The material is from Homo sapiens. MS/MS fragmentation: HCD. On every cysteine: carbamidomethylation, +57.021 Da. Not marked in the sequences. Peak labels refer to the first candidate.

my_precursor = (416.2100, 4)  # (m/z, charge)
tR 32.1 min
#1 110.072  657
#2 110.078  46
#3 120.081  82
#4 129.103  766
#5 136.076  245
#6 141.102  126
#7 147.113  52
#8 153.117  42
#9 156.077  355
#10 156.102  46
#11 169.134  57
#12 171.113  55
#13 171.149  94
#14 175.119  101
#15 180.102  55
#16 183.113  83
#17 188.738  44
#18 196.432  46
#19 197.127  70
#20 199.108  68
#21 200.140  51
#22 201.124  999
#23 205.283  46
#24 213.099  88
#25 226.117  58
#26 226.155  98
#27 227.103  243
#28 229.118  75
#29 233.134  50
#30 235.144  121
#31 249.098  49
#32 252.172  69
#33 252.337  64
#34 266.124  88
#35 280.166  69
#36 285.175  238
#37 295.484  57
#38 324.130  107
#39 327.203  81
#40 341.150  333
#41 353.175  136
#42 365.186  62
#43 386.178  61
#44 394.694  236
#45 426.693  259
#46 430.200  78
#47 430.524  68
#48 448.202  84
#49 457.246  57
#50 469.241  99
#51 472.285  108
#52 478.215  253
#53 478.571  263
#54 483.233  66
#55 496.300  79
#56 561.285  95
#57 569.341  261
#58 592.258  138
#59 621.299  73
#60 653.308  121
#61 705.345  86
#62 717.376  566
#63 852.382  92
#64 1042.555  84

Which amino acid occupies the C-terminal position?
It is histidine (H).

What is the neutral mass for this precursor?
1660.811 Da, i.e. (m/z − 1.00728) × 4.

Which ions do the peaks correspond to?
156.08 y1, 213.10 y2, 478.22 y4, 592.26 y5, 705.35 y6, 353.18 y6++, 852.38 y7, 426.69 y7++, 483.23 y8++, 653.31 y11++, 478.57 y12+++, 229.12 b2, 324.13 y3-NH3, 394.69 y7-CH4SO++, 201.12 a2, 199.11 int. PE-CO, 226.16 int. KP, 227.10 int. PE, 266.12 int. HQ, 469.24 int. KPEN, 110.07 immonium H

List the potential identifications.
DLKPENIM(ox)LNHQGH (prob. 90%)

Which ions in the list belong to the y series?
y1, y2, y4, y5, y6, y7, y8, y11 and y12.